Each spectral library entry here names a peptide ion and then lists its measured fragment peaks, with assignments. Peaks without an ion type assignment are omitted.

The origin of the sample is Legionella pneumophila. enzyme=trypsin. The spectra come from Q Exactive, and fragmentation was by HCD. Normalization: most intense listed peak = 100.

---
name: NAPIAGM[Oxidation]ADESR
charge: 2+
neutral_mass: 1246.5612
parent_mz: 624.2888
msms:
  - {Mz: 158.093, intensity: 47.1, ann: "a(2)"}
  - {Mz: 183.149, intensity: 74.7, ann: "int(PI-CO)"}
  - {Mz: 186.088, intensity: 19.1, ann: "b(2)"}
  - {Mz: 211.144, intensity: 41.9, ann: "int(PI)"}
  - {Mz: 262.151, intensity: 14.2, ann: "y(2)"}
  - {Mz: 266.114, intensity: 4.1, ann: "b(3)-NH3"}
  - {Mz: 282.181, intensity: 18.5, ann: "int(API)"}
  - {Mz: 283.140, intensity: 22.1, ann: "b(3)"}
  - {Mz: 391.194, intensity: 6.4, ann: "y(3)"}
  - {Mz: 531.748, intensity: 46.3, ann: "y(10)²⁺"}
  - {Mz: 577.258, intensity: 13.1, ann: "y(5)"}
  - {Mz: 717.317, intensity: 22.5, ann: "y(7)-CH4SO"}
  - {Mz: 724.296, intensity: 3.7, ann: "y(6)"}
  - {Mz: 781.315, intensity: 42.3, ann: "y(7)"}
  - {Mz: 788.354, intensity: 38.9, ann: "y(8)-CH4SO"}
  - {Mz: 852.352, intensity: 100.0, ann: "y(8)"}
  - {Mz: 901.440, intensity: 7.9, ann: "y(9)-CH4SO"}
  - {Mz: 965.437, intensity: 19.9, ann: "y(9)"}
  - {Mz: 998.493, intensity: 17.3, ann: "y(10)-CH4SO"}
  - {Mz: 1062.489, intensity: 33.0, ann: "y(10)"}
Estimated confidence: 0.99